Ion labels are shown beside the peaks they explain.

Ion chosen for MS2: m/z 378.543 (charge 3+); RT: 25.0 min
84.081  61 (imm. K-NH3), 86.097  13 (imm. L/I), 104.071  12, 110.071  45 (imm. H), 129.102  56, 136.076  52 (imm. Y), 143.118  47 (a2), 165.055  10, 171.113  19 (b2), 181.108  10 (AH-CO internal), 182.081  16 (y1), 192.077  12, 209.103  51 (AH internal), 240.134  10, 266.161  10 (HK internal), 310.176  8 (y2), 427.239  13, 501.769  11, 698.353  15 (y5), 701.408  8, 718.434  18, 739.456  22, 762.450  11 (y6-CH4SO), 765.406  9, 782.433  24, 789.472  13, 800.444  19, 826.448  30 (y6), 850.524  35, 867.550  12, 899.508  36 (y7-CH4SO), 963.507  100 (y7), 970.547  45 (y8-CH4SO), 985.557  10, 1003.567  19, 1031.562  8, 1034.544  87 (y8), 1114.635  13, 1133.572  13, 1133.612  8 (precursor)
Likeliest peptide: VAHKIM[Oxidation]QKY [secure]
Explained intensity: 66%
Cleavages seen: 6 of 8

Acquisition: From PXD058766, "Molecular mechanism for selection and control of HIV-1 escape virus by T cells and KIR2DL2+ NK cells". Organisms in this study: Homo sapiens and Human immunodeficiency virus 1. Sample conditions: strain: CD4.221-C*12:02; material: B lymphoblastoid cells; treatment: HIV-1 NL4-3 PolV472A infection; genotype: virus Pol V472A mutant; time: 3 days post infection; extract: HLA class I peptides (W6/32 immunoprecipitation); fraction: even fraction pool. No protease step here; the peptides were measured undigested. These spectra were measured on Q Exactive HF.